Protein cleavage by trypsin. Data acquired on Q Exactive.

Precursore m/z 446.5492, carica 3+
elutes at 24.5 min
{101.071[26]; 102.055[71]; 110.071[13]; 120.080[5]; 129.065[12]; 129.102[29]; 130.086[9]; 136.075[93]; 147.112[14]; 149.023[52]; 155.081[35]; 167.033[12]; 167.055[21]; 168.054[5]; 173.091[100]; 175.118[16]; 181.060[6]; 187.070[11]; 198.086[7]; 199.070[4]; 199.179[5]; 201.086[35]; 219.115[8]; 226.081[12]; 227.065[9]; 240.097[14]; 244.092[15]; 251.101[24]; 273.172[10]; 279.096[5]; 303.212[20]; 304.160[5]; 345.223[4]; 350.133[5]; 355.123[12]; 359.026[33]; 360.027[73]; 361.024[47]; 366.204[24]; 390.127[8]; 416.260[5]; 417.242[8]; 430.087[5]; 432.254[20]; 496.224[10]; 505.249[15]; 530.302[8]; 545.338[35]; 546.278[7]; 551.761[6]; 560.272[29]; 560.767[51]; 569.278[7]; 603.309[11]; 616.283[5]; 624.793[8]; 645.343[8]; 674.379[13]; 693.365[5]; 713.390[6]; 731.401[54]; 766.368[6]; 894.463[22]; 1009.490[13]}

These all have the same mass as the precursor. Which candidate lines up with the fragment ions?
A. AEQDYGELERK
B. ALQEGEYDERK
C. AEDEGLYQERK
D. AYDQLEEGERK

Option A. The b and y ions that match come to 13 for A, 3 for B, 5 for C and 4 for D.

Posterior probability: 0.99
Fragment annotation: 101.071 imm(Q); 102.055 imm(E); 129.102 y1-H2O; 130.086 y1-NH3; 136.075 imm(Y); 147.112 y1; 173.091 a2; 187.070 int. GE; 201.086 b2; 244.092 int. QD; 251.101 int. DY-CO; 273.172 y4 2+; 279.096 int. DY; 303.212 y2; 350.133 int. YGE; 366.204 y6 2+; 432.254 y3; 505.249 y8 2+; 545.338 y4; 560.272 y9-H2O 2+; 560.767 y9-NH3 2+; 569.278 y9 2+; 624.793 y10-H2O 2+; 674.379 y5; 713.390 y6-H2O; 731.401 y6; 894.463 y7; 1009.490 y8